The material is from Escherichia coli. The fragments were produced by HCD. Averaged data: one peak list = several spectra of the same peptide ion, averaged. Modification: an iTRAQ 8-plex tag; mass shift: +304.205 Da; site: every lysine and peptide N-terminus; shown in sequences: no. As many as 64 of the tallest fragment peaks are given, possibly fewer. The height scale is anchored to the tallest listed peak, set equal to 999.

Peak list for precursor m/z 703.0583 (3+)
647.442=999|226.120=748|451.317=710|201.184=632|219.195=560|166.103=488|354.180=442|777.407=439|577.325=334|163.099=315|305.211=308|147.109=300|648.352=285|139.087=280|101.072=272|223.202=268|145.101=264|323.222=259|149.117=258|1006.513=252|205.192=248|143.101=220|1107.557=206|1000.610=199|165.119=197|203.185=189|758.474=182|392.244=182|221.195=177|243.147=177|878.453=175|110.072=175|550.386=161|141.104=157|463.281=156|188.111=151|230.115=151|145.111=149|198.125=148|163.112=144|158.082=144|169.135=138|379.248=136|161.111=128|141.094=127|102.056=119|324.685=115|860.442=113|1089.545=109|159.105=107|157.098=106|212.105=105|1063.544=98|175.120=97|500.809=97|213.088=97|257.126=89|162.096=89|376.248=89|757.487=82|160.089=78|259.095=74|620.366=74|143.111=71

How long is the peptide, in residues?
Residue count: 14.

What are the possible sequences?
SANAETQTPQQPVK
ID confidence: near certain

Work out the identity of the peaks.
647.44 = y(3) | 451.32 = y(1) | 354.18 = internal PQQ | 777.41 = b(5) | 577.33 = b(3) | 305.21 = cleaved tag | 101.07 = immonium Q | 1006.51 = b(7) | 1107.56 = b(8) | 1000.61 = y(6) | 758.47 = y(4)-NH3 | 392.24 = b(1) | 878.45 = b(6) | 550.39 = y(2) | 463.28 = b(2) | 102.06 = immonium E | 860.44 = b(6)-H2O | 1089.55 = b(8)-H2O | 500.81 = y(6)++ | 257.13 = internal ANA | 757.49 = y(4)-H2O

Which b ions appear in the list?
b1, b2, b3, b5, b6, b7 and b8.

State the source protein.
Multidrug export protein EmrA (emrA, P27303), residues 2 to 15.

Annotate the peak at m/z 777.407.
m/z 777.407: b(5), the first 5 residues (SANAE), charge 1+.

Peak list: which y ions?
y1, y2, y3 and y6.